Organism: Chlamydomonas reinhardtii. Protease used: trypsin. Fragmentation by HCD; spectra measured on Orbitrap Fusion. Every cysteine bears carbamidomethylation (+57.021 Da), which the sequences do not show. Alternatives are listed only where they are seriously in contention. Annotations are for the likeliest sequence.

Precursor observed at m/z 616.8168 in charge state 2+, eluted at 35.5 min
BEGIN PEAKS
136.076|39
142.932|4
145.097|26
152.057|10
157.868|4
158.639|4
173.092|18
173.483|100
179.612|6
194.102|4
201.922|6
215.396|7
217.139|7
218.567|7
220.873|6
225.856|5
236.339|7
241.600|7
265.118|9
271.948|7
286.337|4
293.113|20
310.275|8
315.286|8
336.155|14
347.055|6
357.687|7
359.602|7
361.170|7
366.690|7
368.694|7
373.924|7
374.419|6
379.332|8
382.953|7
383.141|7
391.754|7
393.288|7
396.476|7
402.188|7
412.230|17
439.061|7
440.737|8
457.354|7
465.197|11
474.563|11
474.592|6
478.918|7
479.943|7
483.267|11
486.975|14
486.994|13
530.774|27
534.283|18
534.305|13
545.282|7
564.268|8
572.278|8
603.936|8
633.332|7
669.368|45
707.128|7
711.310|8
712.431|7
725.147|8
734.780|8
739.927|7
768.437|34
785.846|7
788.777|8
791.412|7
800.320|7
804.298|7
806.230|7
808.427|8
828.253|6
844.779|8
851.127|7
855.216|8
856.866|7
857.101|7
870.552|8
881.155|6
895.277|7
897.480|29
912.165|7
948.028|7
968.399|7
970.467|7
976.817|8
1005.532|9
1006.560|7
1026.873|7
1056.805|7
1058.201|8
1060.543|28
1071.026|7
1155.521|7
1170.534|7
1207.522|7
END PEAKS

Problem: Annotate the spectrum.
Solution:
412.230	y4
483.267	y5
669.368	y7
768.437	y8
897.480	y9
1060.543	y10
530.774	y10^2+
173.092	b2
336.155	b3
465.197	b4
564.268	b5
145.097	a2
136.076	imm(Y)

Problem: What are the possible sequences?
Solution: TAYEVSVAHGAK (prob. 99%)

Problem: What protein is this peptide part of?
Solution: 4-hydroxyphenylpyruvate dioxygenase (CHLRE_09g398993v5, A0A2K3DET7), residues 138 to 149 (other genes whose proteins hold it: 1).